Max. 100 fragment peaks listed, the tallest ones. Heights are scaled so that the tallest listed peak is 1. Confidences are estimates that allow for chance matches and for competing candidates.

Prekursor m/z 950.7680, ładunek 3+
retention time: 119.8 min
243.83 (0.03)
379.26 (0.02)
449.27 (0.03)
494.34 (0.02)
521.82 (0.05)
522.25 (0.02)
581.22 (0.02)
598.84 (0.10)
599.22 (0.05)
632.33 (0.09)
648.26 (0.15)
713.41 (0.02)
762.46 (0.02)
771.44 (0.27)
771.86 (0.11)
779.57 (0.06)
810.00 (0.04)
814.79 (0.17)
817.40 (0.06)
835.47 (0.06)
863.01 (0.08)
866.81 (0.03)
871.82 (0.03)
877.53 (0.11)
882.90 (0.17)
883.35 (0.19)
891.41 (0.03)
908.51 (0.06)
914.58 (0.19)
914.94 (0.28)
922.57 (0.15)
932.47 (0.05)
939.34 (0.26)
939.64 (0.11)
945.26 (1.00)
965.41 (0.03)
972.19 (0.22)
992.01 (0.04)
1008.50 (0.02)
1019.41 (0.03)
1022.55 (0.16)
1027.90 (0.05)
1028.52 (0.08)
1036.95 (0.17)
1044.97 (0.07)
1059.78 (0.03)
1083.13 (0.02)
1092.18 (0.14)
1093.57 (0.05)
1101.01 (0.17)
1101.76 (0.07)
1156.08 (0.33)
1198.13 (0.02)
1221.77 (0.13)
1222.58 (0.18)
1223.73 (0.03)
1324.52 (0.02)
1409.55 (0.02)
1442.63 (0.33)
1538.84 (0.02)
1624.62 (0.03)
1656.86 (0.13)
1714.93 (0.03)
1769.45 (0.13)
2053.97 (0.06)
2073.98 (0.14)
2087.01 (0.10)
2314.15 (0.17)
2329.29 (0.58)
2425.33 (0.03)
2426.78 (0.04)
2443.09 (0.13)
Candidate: GFGFIEQEDGNDVFVHHSAINASGFR
Confidence: 99%
Modified residues: none | Theoretical neutral mass: 2849.3158 Da | Precursor error: -11.8 ppm | Share of listed intensity explained: 60% | Backbone bonds with an ion: 16 of 25 | From protein: Major cold shock protein (cspA4, A0A975GVI8) | Protein positions: 14-39 | Protein's organism: Desulfonema magnum | Observed mass: 2849.282 Da | Residues whose order the peaks leave open: G1-F2, G3-F4, E6-Q7, G10-N11, F14-V15, I20-N21, A22-S23, G24-R26
Fragment annotation: y(3) = 379.26, y(4)-NH3 = 449.27, a(5) = 494.34, b(5) = 522.25, y(11)^2+ = 598.84, y(12)^2+ or y(18)^3+ = 648.26, y(14)^2+ = 771.44, b(7) = 779.57, y(22)^3+ = 814.79, y(8) = 835.47, y(24)^3+ = 882.90, b(8)-NH3 = 891.41, b(8) = 908.51, y(17)^2+ = 914.94, y(9) = 922.57, p-H2O^3+ = 945.26, y(18)^2+ = 972.19, b(18)^2+ = 1008.50, y(19)^2+ = 1036.95, y(10) = 1059.78, y(21)-H2O^2+ = 1156.08, y(22)^2+ = 1221.77, y(13) = 1442.63, y(15) = 1656.86, y(19)-H2O = 2053.97, b(19) = 2087.01, b(21) = 2314.15, y(21) = 2329.29

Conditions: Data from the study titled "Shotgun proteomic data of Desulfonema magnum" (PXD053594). Sample source (organism): Desulfonema magnum str. Montpellier. Sample conditions: material: cells; medium: propionate; extract: whole-cell lysate, in-solution tryptic digest (shotgun). Proteins were cut into peptides with trypsin. The spectra were recorded on Bruker Daltonics amaZon series. Low-resolution MS/MS; allow 0.5 m/z on fragment masses.